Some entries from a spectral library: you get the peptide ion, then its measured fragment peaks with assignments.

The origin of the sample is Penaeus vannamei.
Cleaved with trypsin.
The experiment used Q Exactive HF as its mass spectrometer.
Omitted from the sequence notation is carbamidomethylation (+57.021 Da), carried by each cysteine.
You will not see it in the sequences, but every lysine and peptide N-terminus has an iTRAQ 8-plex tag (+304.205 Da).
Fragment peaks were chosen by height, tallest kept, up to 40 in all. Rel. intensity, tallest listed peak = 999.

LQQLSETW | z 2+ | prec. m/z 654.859
102.055 [112] <imm. E>
104.053 [109]
110.072 [136]
130.065 [124]
136.076 [121]
141.092 [185]
145.099 [125]
147.110 [176]
158.081 [161]
159.092 [219] <imm. W>
163.098 [101]
169.097 [143]
175.119 [112]
188.071 [428]
201.182 [241]
205.097 [303] <y1>
217.082 [154]
219.193 [251]
246.157 [179]
246.207 [124]
253.079 [136]
275.139 [99]
305.208 [226]
306.145 [213] <y2>
374.236 [97]
390.297 [107] <a1>
393.130 [238]
418.292 [999] <b1>
451.316 [261]
468.272 [144]
508.339 [112]
546.355 [212] <b2>
579.380 [135]
673.414 [144]
674.414 [309] <b3>
747.470 [157]
778.942 [142]
787.496 [122] <b4>
889.439 [137]
1003.576 [99] <b6>
Match confidence: very high, 99%

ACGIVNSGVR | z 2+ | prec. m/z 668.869
110.071 [170]
112.087 [88] <imm. R-NH3>
136.075 [111]
141.093 [159]
143.101 [199]
143.110 [80]
145.099 [310]
145.110 [87]
147.110 [150]
149.116 [96]
157.097 [88]
158.092 [75] <y1-NH3>
159.103 [157]
160.088 [126]
161.110 [100]
163.111 [225]
175.119 [595] <y1>
201.182 [734]
203.183 [197]
205.190 [93]
219.192 [417]
221.195 [173]
223.201 [83]
304.226 [77]
305.208 [182]
317.170 [350]
376.246 [426] <b1>
451.314 [148]
532.286 [95] <y5>
593.301 [104] <b3>
631.355 [133] <y6>
660.822 [74]
706.383 [130] <b4>
801.457 [158] <y8>
961.490 [364] <y9>
1032.524 [999]
1118.546 [209]
1176.617 [88]
1192.628 [149]
1194.631 [375]
Match confidence: very high, 99%